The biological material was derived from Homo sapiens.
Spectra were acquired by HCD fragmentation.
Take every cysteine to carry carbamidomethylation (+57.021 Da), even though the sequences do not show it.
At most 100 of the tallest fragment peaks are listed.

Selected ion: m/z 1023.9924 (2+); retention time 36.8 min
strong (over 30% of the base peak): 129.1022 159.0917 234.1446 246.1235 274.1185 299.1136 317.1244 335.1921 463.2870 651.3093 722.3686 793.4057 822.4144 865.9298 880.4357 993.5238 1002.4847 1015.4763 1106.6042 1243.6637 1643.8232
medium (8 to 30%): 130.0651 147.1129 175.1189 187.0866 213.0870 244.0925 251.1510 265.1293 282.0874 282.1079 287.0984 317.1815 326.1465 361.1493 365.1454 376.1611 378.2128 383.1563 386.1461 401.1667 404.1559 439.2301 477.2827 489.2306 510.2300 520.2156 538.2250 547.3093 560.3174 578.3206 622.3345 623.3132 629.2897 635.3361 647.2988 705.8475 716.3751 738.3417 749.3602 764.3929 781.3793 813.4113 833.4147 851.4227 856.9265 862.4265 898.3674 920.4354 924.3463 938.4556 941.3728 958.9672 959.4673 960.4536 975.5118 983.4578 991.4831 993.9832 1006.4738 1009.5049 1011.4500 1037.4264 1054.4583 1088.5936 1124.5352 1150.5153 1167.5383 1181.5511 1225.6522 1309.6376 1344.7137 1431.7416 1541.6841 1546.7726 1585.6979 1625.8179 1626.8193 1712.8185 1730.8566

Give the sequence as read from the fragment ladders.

Precursor at m/z 1023.9924 and 2+, hence neutral mass 2045.970 Da.

Starting from water plus a proton (19.018), the y series reads from the C-terminus:
y1 147.1129: +128.0951 = K
y2 234.1446: +87.0317 = S
y3 335.1921: +101.0475 = T
y4 463.2870: +128.0949 = K
y6 635.3361: +172.0491 = a gap consistent with D + G
y7 722.3686: +87.0325 = S
y8 793.4057: +71.0371 = A
y9 880.4357: +87.0300 = S
y10 993.5238: +113.0881 = L/I
y11 1106.6042: +113.0804 = L/I
y12 1243.6637: +137.0595 = H
y13 1344.7137: +101.0500 = T
y14 1431.7416: +87.0279 = S
y15 1546.7726: +115.0310 = D
y16 1643.8232: +97.0506 = P
y17 1730.8566: +87.0334 = S
Remaining mass between the last y ion and MH+: 316.12 = a gap consistent with C(+57.02) + R

b ladder, starting at 1.007 for a proton, read from the N-terminus:
b2 317.1244: +316.1171 = a gap consistent with C(+57.02) + R
b3 404.1559: +87.0315 = S
b ion 941.3728: +537.2169 = a gap that this step does not resolve
b ion 1054.4583: +113.0855 = L/I
b ion 1167.5383: +113.0800 = L/I

Putting the steps together: [316.1171]SPDSTHLLSAS[172.0491]KTSK. This is not a full sequence. Each L may be isoleucine.

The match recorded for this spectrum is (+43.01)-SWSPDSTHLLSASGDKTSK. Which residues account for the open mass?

(+43.01)-SW accounts for the 316.1171 gap (calc. 316.117).
GD accounts for the 172.0491 gap (calc. 172.048).
Peptide mass: 2045.965 Da (calculated).

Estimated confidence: 0.99
Explained peaks: {"129.1022": "y1-H2O", "147.1129": "y1", "159.0917": "W immonium", "213.0870": "internal PD", "234.1446": "y2", "246.1235": "internal WS-CO", "251.1510": "internal HL", "274.1185": "internal WS", "299.1136": "b2-H2O", "317.1244": "b2", "317.1815": "y3-H2O", "326.1465": "internal STH", "335.1921": "y3", "376.1611": "a3", "386.1461": "b3-H2O", "401.1667": "internal PDST", "404.1559": "b3", "439.2301": "internal STHL", "463.2870": "y4", "538.2250": "internal PDSTH", "622.3345": "y12^2+", "635.3361": "y6", "651.3093": "internal PDSTHL", "716.3751": "y14^2+", "722.3686": "y7", "793.4057": "y8", "813.4113": "y16-H2O^2+", "822.4144": "y16^2+", "856.9265": "y17-H2O^2+", "862.4265": "y9-H2O", "865.9298": "y17^2+", "880.4357": "y9", "941.3728": "b8", "958.9672": "y18^2+", "959.4673": "y18^2+ M+1", "975.5118": "y10-H2O", "993.5238": "y10", "1015.4763": "precursor-NH3^2+", "1054.4583": "b9", "1088.5936": "y11-H2O", "1106.6042": "y11", "1167.5383": "b10", "1225.6522": "y12-H2O", "1243.6637": "y12", "1344.7137": "y13", "1431.7416": "y14", "1546.7726": "y15", "1625.8179": "y16-H2O", "1626.8193": "y16-H2O M+1", "1643.8232": "y16", "1730.8566": "y17"}